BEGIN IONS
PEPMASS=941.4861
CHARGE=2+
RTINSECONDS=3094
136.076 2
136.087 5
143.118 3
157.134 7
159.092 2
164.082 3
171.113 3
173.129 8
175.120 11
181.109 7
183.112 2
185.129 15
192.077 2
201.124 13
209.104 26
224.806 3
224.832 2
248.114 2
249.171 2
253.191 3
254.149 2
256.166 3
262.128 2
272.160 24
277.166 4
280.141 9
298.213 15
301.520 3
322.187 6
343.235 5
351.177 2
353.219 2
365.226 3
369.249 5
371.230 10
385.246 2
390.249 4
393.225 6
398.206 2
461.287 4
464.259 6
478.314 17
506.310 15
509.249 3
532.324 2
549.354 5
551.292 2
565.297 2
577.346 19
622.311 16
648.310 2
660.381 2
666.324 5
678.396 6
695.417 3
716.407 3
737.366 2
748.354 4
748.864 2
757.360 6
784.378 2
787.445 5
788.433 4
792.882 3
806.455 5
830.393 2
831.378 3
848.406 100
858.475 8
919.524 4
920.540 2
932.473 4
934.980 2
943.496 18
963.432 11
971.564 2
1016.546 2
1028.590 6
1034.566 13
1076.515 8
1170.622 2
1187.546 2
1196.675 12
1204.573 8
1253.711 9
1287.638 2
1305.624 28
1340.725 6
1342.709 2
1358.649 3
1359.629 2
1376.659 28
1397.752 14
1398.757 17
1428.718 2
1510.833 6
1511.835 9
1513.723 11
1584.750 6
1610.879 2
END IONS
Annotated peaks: [(175.120, "y1+ +R"), (322.187, "y2+ +F"), (565.297, "y4+ +GW"), (622.311, "y5+ +G"), (848.406, "y7+ +PE"), (963.432, "y8+ +D"), (1076.515, "y9+ +I"), (1204.573, "y10+ +Q"), (1305.624, "y11+ +T"), (1376.659, "y12+ +A"), (1513.723, "y13+ +H"), (757.360, "y13++"), (1584.750, "y14+ +A"), (792.882, "y14++"), (185.129, "b2+ +AL"), (298.213, "b3+ +I"), (369.249, "b4+ +A"), (506.310, "b5+ +H"), (577.346, "b6+ +A"), (678.396, "b7+ +T"), (806.455, "b8+ +Q"), (919.524, "b9+ +I"), (1034.566, "b10+ +D"), (830.393, "y7-H2O+"), (831.378, "y7-NH3+"), (1187.546, "y10-NH3+"), (1358.649, "y12-H2O+"), (1359.629, "y12-NH3+"), (748.354, "y13-H2O++"), (784.378, "y14-NH3++"), (660.381, "b7-H2O+"), (788.433, "b8-H2O+"), (1016.546, "b10-H2O+"), (157.134, "a2+"), (478.314, "a5+"), (549.354, "a6+"), (932.473, "parent-H2O++"), (181.109, "internal AH-CO"), (209.104, "internal AH"), (280.141, "internal AHA"), (393.225, "internal IAHA"), (159.092, "W immonium")]
Putative peptide: ALIAHATQIDPEGGWFR
Certainty: 0.99
Formula: C86H128N24O24 | Theoretical neutral mass: 1880.9533 Da | Precursor error: +2.3 ppm | Intensity explained: 62% | Cleavages seen: 13 of 16 | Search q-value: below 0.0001 | Measured neutral mass: 1880.958 Da | Residues whose order the peaks leave open: A1-L2, P11-E12, G14-W15
Looks chimeric with: TVAVIGSGPAGLAAAQQLTR/2 at m/z 941.03, with b2+ 201.124, b3+ 272.160, b4+ 371.230, y6+ 716.407, y7+ 787.445, y8+ 858.475, y9+ 971.564, y10+ 1028.590, y12+ 1196.675, y14+ 1340.725, y15+ 1397.752, y16+ 1510.833

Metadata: The sample comes from Streptomyces peucetius subsp. caesius. The digestion used trypsin. Peptides were fragmented with HCD and the spectra were recorded on Q Exactive HF.